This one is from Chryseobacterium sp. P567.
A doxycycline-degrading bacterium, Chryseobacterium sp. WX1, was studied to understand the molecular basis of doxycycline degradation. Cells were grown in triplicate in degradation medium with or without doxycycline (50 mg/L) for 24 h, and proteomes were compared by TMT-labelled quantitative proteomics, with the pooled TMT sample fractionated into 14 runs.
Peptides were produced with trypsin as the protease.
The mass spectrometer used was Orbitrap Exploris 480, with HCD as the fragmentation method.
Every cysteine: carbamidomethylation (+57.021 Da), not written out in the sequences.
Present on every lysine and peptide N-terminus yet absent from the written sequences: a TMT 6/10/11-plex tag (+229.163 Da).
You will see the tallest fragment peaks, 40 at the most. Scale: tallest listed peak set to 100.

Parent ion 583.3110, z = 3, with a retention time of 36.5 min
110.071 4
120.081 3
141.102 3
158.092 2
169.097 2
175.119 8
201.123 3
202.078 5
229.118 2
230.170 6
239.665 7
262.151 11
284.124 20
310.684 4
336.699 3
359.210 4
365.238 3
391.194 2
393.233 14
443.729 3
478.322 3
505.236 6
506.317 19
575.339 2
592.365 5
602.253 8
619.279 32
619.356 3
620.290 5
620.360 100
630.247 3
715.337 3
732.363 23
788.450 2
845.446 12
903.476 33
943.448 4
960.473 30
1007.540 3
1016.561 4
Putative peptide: YINPADLLNNESR (firm, 99%)
Modifications: only the fixed ones; Formula: C73[13C]4H123N20[15N]O25; Intensity explained: 88%; Precursor neutral mass: 1746.911 Da; Residues the ladder does not order: P4-A5
Peak identities:
b_3 620.360
b_6 903.476
y_5 619.279
y_8 960.473
y_6 732.363
int(PAD) 284.124
b_2 506.317
b_1 393.233
y_7 845.446
y_2 262.151
y_1 175.119
y_5-NH3 602.253
y_4 505.236
cleaved tag 230.170
a_3 592.365
y_8-NH3 943.448
b_7 1016.561
int(PA-CO) 141.102
y_6-NH3 715.337
int(DL-CO) 201.123
a_2 478.322
a_1 365.238
y_3 391.194
y_1-NH3 158.092
b_5 788.450
int(PA) 169.097
int(DL) 229.118